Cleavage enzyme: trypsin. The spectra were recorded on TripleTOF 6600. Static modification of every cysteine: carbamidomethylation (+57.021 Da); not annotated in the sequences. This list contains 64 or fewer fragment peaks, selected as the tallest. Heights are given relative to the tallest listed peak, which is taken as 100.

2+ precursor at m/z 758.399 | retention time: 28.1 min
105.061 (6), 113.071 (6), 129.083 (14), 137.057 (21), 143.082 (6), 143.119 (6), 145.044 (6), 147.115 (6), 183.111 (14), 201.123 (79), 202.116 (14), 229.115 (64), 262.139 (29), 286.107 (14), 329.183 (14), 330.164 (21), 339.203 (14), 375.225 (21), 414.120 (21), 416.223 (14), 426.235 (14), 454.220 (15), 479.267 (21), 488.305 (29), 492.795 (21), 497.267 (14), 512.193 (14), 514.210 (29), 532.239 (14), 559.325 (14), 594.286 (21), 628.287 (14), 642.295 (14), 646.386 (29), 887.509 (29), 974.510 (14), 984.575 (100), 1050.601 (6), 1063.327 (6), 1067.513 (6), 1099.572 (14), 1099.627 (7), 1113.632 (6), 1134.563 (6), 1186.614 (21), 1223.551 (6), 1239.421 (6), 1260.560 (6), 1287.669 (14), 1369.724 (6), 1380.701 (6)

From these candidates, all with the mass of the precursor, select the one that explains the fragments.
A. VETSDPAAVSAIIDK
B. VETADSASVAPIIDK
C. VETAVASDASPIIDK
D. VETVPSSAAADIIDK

Best fit: A

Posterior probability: 99%
Ion assignments: internal AA = 143.08; y1+ = 147.12; a2+ = 201.12; b2+ = 229.12; y2+ = 262.14; internal AAVS = 329.18; b3+ = 330.16; internal PAAV = 339.20; y3+ = 375.23; internal PAAVS = 426.24; y4+ = 488.31; y10++ = 492.80; internal PAAVSA = 497.27; b5-H2O+ = 514.21; y6+ = 646.39; y9+ = 887.51; y10+ = 984.58; y12+ = 1186.61; y13+ = 1287.67